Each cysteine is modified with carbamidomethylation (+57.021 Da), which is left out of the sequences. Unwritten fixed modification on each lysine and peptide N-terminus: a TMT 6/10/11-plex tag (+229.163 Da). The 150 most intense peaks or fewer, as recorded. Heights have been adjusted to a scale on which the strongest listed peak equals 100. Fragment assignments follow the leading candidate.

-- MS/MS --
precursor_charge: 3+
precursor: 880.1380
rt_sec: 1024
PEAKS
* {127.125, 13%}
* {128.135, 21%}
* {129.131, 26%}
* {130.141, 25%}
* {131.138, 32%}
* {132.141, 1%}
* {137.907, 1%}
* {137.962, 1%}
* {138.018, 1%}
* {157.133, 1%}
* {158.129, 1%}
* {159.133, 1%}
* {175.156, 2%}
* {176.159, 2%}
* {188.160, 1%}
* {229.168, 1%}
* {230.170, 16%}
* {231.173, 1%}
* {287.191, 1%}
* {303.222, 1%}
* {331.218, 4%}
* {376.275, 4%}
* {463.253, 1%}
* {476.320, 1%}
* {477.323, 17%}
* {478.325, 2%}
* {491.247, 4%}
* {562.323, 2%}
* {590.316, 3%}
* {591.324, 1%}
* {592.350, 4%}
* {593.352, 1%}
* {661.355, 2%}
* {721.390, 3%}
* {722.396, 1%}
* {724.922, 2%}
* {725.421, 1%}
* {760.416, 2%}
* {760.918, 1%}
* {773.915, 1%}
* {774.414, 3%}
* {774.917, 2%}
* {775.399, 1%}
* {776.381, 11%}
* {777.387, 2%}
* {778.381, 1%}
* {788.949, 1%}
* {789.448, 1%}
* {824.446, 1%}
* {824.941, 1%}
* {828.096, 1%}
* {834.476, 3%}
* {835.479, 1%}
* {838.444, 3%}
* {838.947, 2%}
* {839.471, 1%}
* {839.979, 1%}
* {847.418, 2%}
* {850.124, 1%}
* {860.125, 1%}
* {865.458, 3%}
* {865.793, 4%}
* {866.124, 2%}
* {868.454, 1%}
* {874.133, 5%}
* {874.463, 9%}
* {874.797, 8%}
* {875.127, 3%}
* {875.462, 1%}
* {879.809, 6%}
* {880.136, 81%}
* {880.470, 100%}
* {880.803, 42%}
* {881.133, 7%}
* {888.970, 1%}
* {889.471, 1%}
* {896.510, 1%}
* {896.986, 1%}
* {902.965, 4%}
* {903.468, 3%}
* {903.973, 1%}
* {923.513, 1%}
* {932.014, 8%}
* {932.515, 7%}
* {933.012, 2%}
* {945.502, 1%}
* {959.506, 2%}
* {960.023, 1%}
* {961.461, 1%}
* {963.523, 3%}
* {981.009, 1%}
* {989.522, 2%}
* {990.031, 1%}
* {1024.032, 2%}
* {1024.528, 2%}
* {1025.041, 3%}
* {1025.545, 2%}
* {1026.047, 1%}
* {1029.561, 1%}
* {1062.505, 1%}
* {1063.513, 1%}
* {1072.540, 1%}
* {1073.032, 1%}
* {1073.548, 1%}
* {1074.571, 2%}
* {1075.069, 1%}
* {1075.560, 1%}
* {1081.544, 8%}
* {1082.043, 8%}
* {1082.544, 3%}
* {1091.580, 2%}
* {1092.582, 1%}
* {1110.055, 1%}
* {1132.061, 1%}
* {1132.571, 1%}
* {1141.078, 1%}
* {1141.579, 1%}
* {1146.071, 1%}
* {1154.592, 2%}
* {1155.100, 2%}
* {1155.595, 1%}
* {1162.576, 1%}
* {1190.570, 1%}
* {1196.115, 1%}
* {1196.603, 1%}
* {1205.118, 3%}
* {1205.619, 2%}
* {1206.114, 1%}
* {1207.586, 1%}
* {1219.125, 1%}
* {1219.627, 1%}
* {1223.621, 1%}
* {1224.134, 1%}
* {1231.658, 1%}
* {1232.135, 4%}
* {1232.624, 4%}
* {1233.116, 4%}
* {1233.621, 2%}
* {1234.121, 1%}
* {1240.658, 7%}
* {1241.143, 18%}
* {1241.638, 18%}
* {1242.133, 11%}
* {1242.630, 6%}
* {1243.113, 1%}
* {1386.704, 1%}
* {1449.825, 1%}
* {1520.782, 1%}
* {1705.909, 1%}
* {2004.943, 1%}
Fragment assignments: y1 +K 376.275; y2 +T 477.323; y3 +D 592.350; y4 +E 721.390; y5 +L 834.476; y6 +E 963.523; y7 +Q 1091.580; y8(2+) +K 724.922; y9(2+) +Q 788.949; y10(2+) +T 839.471; y12(2+) +AN 932.014; y13(2+) +D 989.522; y14(2+) +A 1025.041; y15(2+) +V 1074.571; y16(2+) +C 1154.592; b1 +T 331.218; b2 +C 491.247; b3 +V 590.316; b4 +A 661.355; b5 +D 776.381; b6 +A 847.418; b7 +N 961.461; b8 +T 1062.505; b9 +Q 1190.570; b10(2+) +K 774.414; b11(2+) +Q 838.444; b12(2+) +E 902.965; b13(2+) +L 959.506; b14(2+) +E 1024.032; b15(2+) +D 1081.544; b16(2+) +T 1132.061; y6-H2O 945.502; y12-NH3(2+) 923.513; y13-NH3(2+) 981.009; b15-H2O(2+) 1072.540; a1 303.222; a2 463.253; a3 562.323; a9 1162.576; parent-H2O(3+) 874.133; parent-NH3(3+) 874.463; parent(3+) 880.136; tag ion 230.170; reporter ion 127.125; reporter ion 128.135; reporter ion 129.131; reporter ion 130.141; reporter ion 131.138; reporter ion+i 132.141; tag ion+i 231.173; y2+i 478.325; b3+i 591.324; y3+i 593.352; y4+i 722.396; y8(2+)+i 725.421; b10(2+)+i 774.917; b5+i 777.387; y9(2+)+i 789.448; y5+i 835.479; b11(2+)+i 838.947; y10(2+)+i 839.979; parent-NH3(3+)+i 874.797; parent-NH3(3+)+2i 875.127; parent-NH3(3+)+3i 875.462; parent(3+)+i 880.470; parent(3+)+2i 880.803; parent(3+)+3i 881.133; b12(2+)+i 903.468; b12(2+)+2i 903.973; y12(2+)+i 932.515; y12(2+)+2i 933.012; y13(2+)+i 990.031; b14(2+)+i 1024.528; y14(2+)+i 1025.545; y14(2+)+2i 1026.047; b8+i 1063.513; y15(2+)+i 1075.069; b15(2+)+i 1082.043; b15(2+)+2i 1082.544; y7+i 1092.582; b16(2+)+i 1132.571; y16(2+)+i 1155.100; y16(2+)+2i 1155.595
Best match: TCVADANTQKQELEDTK
Confidence: 99%
Modifications: only the fixed ones
Molecular formula: C102[13C]12H191N26[15N]3O39S
Calculated mass: 2637.3888 Da
Precursor error: +1.3 ppm
Share of listed intensity explained: 80%
Residues whose order the peaks leave open: none

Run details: Origin (species): Gallus gallus. Experimental condition: strain: specific-pathogen-free chicken; material: bursa of Fabricius; fraction: 5. Proteins were cut into peptides with trypsin. Setup: Q Exactive Plus, HCD.